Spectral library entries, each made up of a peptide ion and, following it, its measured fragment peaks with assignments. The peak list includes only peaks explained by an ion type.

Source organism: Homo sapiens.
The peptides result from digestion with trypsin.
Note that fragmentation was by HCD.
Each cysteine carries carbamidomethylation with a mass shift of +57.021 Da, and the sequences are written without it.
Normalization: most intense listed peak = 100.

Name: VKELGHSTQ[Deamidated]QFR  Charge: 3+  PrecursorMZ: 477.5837
110.071;38% (immonium H)
158.092;18% (y1-NH3)
175.119;29% (y1)
228.171;16% (b2)
444.560;31% (y11+++)
450.244;21% (y3)
452.716;30% (y7++)
471.912;17% (parent-NH3+++)
472.221;16% (y8-H2O++)
481.228;37% (y8++)
528.767;15% (y9-H2O++)
537.770;31% (y9++)
579.287;23% (y4)
593.285;100% (y10-H2O++)
602.290;62% (y10++)
666.338;68% (y11++)
680.335;38% (y5)
767.368;89% (y6)
961.452;22% (y8)
How sure: highly likely, 95%
Competing matches: VKELGHSTQQ[Deamidated]FR (less likely, 5%)

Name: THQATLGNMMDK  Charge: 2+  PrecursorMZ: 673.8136
104.053;15% (immonium M)
110.071;39% (immonium H)
129.102;45% (y1-H2O)
130.086;19% (y1-NH3)
147.112;25% (y1)
239.113;100% (b2)
262.140;25% (y2)
367.172;30% (b3)
623.290;23% (y11++)
665.305;16% (parent-NH3++)
695.286;24% (y6)
808.365;14% (y7)
909.414;22% (y8)
980.460;38% (y9)
1091.471;21% (y10-NH3)
1108.504;25% (y10)
How sure: almost certain, 99%

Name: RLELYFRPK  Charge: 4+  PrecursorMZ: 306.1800
112.088;13% (immonium R-NH3)
120.081;15% (immonium F)
129.103;7% (y1-H2O)
136.076;100% (immonium Y)
147.113;3% (y1)
242.198;24% (a2)
244.166;9% (y2)
270.193;48% (b2)
371.240;11% (a3)
399.236;30% (b3)
467.242;4% (internal YFR)
530.310;3% (y4-NH3)
547.336;40% (y4)
710.402;13% (y5)
How sure: highly likely, 90%